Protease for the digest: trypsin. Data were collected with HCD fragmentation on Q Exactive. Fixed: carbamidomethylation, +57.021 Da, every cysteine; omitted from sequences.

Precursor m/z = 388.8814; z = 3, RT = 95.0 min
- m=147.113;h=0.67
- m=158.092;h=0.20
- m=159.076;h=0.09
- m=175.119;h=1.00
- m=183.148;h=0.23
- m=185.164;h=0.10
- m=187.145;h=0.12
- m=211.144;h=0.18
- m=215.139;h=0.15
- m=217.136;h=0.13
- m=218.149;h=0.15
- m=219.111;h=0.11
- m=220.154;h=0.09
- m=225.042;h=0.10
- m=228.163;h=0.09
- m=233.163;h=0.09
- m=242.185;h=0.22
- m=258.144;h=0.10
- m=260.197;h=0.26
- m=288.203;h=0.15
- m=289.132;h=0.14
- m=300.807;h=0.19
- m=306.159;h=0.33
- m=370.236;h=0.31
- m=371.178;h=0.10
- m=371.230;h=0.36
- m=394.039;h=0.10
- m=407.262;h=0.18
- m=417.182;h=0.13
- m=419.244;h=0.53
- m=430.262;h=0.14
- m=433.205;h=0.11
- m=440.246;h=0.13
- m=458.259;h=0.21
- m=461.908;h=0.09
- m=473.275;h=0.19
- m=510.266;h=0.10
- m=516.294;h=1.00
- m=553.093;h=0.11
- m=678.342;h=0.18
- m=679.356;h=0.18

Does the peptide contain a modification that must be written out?
No.

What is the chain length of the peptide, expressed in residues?
It contains 9 residues.

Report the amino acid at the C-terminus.
R, arginine.

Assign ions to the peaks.
175.119 = y1 +R, 306.159 = y2 +M, 419.244 = y3 +L, 516.294 = y4 +P, 242.185 = b2 +LK, 371.230 = b3 +E, 158.092 = y1-NH3, 289.132 = y2-NH3, 183.148 = PL-CO internal, 211.144 = PL internal, 258.144 = KE internal

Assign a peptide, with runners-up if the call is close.
LKEMFPLMR
Reliability: secure, 99%